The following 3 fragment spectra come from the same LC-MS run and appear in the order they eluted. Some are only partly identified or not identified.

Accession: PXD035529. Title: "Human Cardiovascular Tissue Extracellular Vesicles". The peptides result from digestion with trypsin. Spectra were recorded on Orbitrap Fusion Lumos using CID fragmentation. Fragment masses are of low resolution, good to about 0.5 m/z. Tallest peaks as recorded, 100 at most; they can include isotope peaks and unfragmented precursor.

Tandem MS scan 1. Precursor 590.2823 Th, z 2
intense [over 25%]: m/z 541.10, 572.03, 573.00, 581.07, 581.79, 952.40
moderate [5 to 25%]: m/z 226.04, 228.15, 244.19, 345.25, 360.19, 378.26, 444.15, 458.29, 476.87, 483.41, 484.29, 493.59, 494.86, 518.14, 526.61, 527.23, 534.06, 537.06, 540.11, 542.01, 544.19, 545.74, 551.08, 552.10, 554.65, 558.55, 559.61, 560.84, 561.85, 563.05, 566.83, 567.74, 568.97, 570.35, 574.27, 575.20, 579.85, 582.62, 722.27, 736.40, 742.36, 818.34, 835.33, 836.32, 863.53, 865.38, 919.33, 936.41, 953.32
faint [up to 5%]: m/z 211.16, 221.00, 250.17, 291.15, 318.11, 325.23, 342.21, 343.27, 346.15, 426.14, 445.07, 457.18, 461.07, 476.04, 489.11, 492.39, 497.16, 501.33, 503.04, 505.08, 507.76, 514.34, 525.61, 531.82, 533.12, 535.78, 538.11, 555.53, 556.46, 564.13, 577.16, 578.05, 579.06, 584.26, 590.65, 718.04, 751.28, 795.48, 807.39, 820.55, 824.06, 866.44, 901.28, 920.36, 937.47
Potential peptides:
#1 LNSEM[Dioxidation]DITPK	0.90
Modifications: dioxidation on M5
Precursor mass error: +1.0 ppm
Share of listed intensity explained: 31%
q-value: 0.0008
Organism: Homo sapiens
Labelled peaks:
581.07	precursor-H2O(2+)
952.40	y8
345.25	y3
244.19	y2
228.15	b2
953.32	y8 iso1
818.34	b7-NH3
458.29	y4
444.15	b4
865.38	y7
936.41	b8
835.33	b7
722.27	b6
919.33	b8-NH3
736.40	y6
426.14	b4-H2O
211.16	b2-NH3
937.47	b8 iso1
920.36	b8-NH3 iso1
866.44	y7 iso1

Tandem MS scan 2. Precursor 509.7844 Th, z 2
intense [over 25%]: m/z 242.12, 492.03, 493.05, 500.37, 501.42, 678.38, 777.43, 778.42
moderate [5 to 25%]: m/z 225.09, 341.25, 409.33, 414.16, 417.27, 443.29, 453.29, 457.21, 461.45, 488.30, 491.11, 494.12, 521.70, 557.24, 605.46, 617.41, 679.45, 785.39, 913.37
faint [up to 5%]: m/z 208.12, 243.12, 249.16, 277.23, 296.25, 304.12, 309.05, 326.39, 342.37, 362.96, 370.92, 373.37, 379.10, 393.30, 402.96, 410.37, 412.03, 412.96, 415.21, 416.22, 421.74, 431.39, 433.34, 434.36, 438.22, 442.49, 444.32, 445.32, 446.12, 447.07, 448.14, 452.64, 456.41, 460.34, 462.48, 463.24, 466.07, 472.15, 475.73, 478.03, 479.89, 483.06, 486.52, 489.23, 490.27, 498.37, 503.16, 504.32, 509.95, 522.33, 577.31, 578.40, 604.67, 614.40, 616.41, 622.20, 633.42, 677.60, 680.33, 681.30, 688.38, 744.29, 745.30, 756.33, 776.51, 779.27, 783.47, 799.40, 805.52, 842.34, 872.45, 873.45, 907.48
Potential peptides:
#1 LQVTM[Dioxidation]PGIK	0.90
Modifications: dioxidation on M5
Precursor mass error: +1.4 ppm
Share of listed intensity explained: 36%
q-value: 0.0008
Organism: Homo sapiens
Labelled peaks:
777.43	y7
242.12	b2
778.42	y7 iso1
678.38	y6
679.45	y6 iso1
341.25	b3
414.16	y4
225.09	b2-NH3
872.45	b8
415.21	y4 iso1
873.45	b8 iso1

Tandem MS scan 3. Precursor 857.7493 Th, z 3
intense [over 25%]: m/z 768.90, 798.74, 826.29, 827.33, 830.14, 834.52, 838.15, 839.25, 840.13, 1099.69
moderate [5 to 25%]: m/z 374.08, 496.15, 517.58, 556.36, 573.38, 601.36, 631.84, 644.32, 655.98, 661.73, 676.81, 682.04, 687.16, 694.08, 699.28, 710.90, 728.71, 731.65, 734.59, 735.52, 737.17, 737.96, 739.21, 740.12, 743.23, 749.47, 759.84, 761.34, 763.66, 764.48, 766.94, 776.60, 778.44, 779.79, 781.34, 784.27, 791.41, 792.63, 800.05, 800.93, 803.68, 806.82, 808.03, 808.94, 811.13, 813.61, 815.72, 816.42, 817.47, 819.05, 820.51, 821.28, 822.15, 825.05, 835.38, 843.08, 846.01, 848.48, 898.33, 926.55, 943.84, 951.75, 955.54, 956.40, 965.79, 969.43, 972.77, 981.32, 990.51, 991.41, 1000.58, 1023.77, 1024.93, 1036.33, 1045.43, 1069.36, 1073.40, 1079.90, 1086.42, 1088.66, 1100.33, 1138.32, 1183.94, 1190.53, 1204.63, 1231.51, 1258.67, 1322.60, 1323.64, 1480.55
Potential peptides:
#1 LFAQLAGDDM[Dioxidation]EVSATELM[Oxidation]NILNK	0.35
#2 something else	0.65
Labelled peaks:
1099.69	b20(2+)
1322.60	b12
601.36	y5
1323.64	b12 iso1
990.51	y8
374.08	y3
821.28	y14(2+)
573.38	b5
661.73	b12(2+)
991.41	y8 iso1
556.36	b5-NH3
816.42	b8
791.41	b15(2+)
644.32	b6
1480.55	b14